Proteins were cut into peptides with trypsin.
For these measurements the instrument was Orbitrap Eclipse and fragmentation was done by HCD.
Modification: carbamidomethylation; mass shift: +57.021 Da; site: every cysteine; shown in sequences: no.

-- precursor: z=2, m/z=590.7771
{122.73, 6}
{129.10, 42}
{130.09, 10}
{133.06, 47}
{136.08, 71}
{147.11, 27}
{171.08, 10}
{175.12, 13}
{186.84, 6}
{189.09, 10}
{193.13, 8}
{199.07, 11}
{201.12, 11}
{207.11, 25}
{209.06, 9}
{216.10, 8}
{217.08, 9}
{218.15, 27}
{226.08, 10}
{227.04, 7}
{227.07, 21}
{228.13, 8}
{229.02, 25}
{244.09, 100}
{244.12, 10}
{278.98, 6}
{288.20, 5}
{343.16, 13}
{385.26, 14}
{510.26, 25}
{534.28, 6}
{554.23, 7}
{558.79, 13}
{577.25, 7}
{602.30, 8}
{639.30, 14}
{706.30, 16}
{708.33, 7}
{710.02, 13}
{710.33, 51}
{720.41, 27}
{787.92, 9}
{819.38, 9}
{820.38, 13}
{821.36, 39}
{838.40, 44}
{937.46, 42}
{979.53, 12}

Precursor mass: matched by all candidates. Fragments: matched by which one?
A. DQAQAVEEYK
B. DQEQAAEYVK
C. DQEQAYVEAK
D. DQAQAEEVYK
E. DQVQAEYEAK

It is E, DQVQAEYEAK. Counting the matched b and y ions gives 3 for A, 3 for B, 4 for C, 3 for D and 9 for E.

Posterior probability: 0.99
Explained peaks: 244.09 [b2], 136.08 [immonium Y], 710.33 [y6], 838.40 [y7], 937.46 [y8], 129.10 [y1-H2O], 821.36 [y7-NH3], 147.11 [y1], 218.15 [y2], 510.26 [y4], 227.07 [b2-NH3], 639.30 [y5], 343.16 [b3], 820.38 [y7-H2O], 201.12 [y2-NH3], 130.09 [y1-NH3], 226.08 [b2-H2O], 228.13 [internal QV], 216.10 [a2]